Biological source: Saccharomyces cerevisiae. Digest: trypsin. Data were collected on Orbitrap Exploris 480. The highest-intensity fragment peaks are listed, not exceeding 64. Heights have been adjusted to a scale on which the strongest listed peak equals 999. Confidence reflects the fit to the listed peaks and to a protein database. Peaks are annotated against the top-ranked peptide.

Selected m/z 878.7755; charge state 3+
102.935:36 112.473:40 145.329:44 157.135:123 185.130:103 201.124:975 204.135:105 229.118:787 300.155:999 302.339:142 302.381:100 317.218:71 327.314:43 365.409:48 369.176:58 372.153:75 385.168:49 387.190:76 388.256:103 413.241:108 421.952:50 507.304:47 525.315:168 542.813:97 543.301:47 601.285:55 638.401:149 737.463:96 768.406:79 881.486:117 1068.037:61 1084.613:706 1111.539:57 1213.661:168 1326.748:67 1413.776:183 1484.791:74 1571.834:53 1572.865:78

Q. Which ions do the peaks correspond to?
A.
internal IA-CO: 157.135
internal IA: 185.130
a2: 201.124
y2: 204.135
b2: 229.118
b3: 300.155
y3: 317.218
y4: 388.256
b4: 413.241
y5: 525.315
y10(2+): 542.813
y6: 638.401
y7: 737.463
y21(2+): 1068.037
y10: 1084.613
y22(2+): 1111.539
y11: 1213.661
y12: 1326.748
y13: 1413.776
y15: 1571.834

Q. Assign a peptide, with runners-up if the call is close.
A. {"DIALSSGSAC[Carbamidomethyl]TSASLEPSYVLHALGK": "confident, 99%"}

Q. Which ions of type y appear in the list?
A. y2, y3, y4, y5, y6, y7, y10, y11, y12, y13, y15, y21 and y22.

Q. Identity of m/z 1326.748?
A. m/z 1326.748 is due to y12, that is, the last 12 residues (LEPSYVLHALGK), charge 1+.

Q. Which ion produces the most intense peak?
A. That peak, m/z 300.155, is b3: the first 3 residues (DIA), charge 1+.